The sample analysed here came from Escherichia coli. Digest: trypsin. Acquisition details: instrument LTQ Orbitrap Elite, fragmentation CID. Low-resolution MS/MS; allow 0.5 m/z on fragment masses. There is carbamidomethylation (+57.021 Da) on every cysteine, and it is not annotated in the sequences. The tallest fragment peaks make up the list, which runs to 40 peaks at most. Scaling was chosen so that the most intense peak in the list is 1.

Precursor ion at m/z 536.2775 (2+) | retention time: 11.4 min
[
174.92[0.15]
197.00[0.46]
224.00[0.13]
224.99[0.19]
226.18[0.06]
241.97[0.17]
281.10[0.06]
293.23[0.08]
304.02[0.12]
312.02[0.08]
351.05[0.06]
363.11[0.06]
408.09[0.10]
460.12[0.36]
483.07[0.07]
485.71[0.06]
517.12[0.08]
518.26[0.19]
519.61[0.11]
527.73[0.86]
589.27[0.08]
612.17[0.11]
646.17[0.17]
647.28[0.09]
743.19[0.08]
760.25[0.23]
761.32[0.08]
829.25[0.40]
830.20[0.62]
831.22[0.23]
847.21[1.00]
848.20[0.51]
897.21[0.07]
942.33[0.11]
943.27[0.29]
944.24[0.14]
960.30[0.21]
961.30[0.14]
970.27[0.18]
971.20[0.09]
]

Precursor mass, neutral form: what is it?
1070.540 Da [(m/z − 1.00728) × 2].

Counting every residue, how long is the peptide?
Residues: 9.

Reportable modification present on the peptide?
No modification to report.

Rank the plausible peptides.
1) VNDPKVDER - very strong

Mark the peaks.
174.92: y1; 304.02: y2; 518.26: y4; 646.17: y5; 743.19: y6; 897.21: b8; 363.11: y6-H2O 2+; 197.00: b2-NH3; 312.02: b3-NH3; 408.09: b4-H2O; 647.28: y5 isotope

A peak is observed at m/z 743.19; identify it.
The ion at m/z 743.19 is y6, corresponding to the last 6 residues (PKVDER), charge 1+.

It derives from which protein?
Glutamine transport ATP-binding protein GlnQ (glnQ, P10346), residues 65 to 73.